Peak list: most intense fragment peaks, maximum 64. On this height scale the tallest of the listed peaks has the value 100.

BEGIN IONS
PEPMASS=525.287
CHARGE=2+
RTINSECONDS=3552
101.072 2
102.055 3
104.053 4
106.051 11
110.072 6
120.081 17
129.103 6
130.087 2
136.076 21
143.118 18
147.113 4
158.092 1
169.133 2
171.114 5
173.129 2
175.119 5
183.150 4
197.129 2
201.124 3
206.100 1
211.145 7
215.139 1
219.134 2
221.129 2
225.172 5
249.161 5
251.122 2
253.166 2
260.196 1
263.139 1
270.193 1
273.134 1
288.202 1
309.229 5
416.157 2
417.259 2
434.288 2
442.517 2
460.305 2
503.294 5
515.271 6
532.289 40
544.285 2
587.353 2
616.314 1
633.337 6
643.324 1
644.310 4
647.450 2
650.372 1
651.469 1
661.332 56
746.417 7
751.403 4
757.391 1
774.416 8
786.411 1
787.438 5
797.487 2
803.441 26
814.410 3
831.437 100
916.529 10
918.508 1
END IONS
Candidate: RLFDELGIS
P(correct): 0.99
Chemical formula: C47H76N12O15
Share of listed intensity explained: 69%
Bond coverage: 7 of 8
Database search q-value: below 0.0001
Measured neutral mass: 1048.559 Da
Fragment assignments: 831.437 b7, 661.332 b5, 532.289 b4, 803.441 a7, 143.118 internal LG-CO, 120.081 imm F, 106.051 y1, 774.416 b6, 746.417 a6, 633.337 a5, 171.114 internal LG, 644.310 b5-NH3, 201.124 y2-H2O, 814.410 b7-NH3, 102.055 imm E, 417.259 b3, 219.134 y2, 253.166 b2-NH3, 643.324 b5-H2O, 270.193 b2, 757.391 b6-NH3

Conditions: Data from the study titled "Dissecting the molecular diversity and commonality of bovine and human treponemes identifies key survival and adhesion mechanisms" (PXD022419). Sample details: material: cell pellet. Cleaved with trypsin. Spectra were acquired on Q Exactive.